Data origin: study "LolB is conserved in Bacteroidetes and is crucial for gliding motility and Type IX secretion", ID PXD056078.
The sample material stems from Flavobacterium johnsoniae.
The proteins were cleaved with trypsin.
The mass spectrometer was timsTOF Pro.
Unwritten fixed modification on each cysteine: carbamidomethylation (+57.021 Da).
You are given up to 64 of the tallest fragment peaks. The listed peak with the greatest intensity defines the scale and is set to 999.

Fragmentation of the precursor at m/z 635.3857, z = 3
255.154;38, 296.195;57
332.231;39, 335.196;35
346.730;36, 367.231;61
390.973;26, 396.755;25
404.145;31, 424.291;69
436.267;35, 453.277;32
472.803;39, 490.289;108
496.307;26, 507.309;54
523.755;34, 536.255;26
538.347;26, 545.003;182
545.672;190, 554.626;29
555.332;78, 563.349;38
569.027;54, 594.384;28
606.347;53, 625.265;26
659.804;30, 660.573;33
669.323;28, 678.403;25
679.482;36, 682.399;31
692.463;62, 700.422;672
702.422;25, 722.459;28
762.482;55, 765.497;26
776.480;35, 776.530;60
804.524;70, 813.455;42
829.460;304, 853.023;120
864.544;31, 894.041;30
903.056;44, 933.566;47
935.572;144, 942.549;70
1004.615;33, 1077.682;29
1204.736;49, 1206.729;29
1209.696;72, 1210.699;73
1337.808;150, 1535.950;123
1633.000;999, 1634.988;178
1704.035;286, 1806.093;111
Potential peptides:
1. VTAPVVKPAVIEPITEIK (99%)
Modified residues: none | Theoretical neutral mass: 1903.1394 Da | Precursor error: -2.2 ppm | Share of listed intensity explained: 60% | Bonds covered: 11 of 17 | Protein match: Uncharacterized protein (SAMN05444388_102164, A0A1M5ILU5) | Location: 91-108 | Protein's organism: Flavobacterium johnsoniae | Observed mass: 1903.135 Da | Residues the ladder does not order: A9-V10, P13-I14, T15-K18
Interpreted peaks: 490.289 (y4) | 700.422 (y6) | 829.460 (y7) | 942.549 (y8) | 1209.696 (y11) | 1337.808 (y12) | 1535.950 (y14) | 1633.000 (y15) | 545.003 (y15^3) | 1704.035 (y16) | 903.056 (y17^2) | 396.755 (b8^2) | 538.347 (b11^2) | 1204.736 (b12) | 894.041 (y17-H2O^2) | 472.803 (b10-H2O^2) | 296.195 (int PVV) | 424.291 (int PVVK) | 1210.699 (y11 13C)